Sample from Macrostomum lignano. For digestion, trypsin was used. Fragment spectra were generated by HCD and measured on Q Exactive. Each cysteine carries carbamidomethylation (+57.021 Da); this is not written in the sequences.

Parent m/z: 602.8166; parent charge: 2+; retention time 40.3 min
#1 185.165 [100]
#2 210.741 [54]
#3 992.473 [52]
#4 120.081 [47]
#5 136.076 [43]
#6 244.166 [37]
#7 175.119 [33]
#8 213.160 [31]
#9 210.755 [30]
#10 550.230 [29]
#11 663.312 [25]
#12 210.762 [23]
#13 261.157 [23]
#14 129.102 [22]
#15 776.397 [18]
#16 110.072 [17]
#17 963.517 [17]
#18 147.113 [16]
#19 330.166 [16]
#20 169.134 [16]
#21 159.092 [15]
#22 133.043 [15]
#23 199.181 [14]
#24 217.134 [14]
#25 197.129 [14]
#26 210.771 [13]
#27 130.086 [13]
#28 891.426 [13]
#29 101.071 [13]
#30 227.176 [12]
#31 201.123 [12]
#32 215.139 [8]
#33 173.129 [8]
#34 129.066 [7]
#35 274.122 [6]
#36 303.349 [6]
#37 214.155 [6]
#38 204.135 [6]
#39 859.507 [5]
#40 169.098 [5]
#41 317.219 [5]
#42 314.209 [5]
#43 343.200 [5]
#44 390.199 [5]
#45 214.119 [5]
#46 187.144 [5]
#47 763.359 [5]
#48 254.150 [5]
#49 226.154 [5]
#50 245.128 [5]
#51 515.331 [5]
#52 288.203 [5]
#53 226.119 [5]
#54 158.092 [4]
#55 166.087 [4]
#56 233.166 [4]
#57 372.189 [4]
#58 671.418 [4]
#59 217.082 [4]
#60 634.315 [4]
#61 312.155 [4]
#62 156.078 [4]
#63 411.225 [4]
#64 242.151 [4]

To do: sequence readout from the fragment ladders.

Precursor m/z 602.8166, charge 2+, neutral mass 1203.619 Da.

y-ion series, C-terminus onward, starting at 19.018 (water plus a proton):
y1 147.113: +128.095 = K
y2 204.135: +57.022 = G
y3 261.157: +57.022 = G
y4 390.199: +129.042 = E
y5 550.230: +160.031 = C(+57.02)
y6 663.312: +113.082 = L/I
y7 776.397: +113.085 = L/I
y8 891.426: +115.029 = D
y9 992.473: +101.047 = T
MH+ minus the last y ion: 212.15 = a gap that may be L/I + V (this step gives no order)

b series, read from the N-terminus, starting from a proton (1.007):
b2 213.160: +212.153 = a gap that may be L/I + V (this step gives no order)
b3 314.209: +101.049 = T

So far the sequence reads [212.153 Da]TDLLCEGGK, with masses in place of the unread parts. L is written for L/I.

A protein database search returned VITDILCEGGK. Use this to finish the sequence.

Gap 212.153 -> VI (212.152)
Whole peptide: calculated 1203.617 Da, measured 1203.619.

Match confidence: firm, 99%
What each peak is: 129.102 = y(1)-H2O | 130.086 = y(1)-NH3 | 133.043 = Imm-C(cam) | 147.113 = y(1) | 185.165 = a(2) | 204.135 = y(2) | 213.160 = b(2) | 261.157 = y(3) | 312.155 = int(ITD-H2O) | 314.209 = b(3) | 330.166 = int(ITD) | 372.189 = y(4)-H2O | 390.199 = y(4) | 411.225 = b(4)-H2O | 550.230 = y(5) | 663.312 = y(6) | 776.397 = y(7) | 891.426 = y(8) | 992.473 = y(9)